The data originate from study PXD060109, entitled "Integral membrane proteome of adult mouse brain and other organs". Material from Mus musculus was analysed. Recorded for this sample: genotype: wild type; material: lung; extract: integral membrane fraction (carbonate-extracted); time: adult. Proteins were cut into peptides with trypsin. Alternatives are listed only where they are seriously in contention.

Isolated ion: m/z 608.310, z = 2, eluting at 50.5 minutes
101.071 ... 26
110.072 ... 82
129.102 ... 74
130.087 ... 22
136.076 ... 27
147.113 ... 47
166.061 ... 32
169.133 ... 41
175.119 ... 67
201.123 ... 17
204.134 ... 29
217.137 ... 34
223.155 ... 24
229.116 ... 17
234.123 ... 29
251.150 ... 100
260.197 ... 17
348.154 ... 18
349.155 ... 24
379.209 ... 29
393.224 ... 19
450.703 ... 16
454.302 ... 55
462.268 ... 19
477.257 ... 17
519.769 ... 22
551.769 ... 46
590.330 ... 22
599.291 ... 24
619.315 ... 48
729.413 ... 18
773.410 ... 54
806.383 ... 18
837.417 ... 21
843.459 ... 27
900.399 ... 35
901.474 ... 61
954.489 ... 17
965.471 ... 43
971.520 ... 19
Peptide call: LHQLM[Oxidation]DLSSR
Reliability: firm
Formula: C50H86N16O17S
Matched intensity: 44%
Backbone bonds with an ion: 5 of 9
Stretches of unproven order: L4-D6, L7-S9
Assignments:
101.071	immonium Q
110.072	immonium H
175.119	y1
223.155	a2
251.150	b2
379.209	b3
462.268	y4
519.769	y9-CH4SO(2+)
551.769	y9(2+)
773.410	y7-CH4SO
837.417	y7
901.474	y8-CH4SO
965.471	y8
Probable second peptide in the scan: LMQNSTSPPLK, charge 2, m/z 608.32; its peaks: y1 147.113, y2 260.197, y4 454.302, y7 729.413, y8 843.459, y9 971.520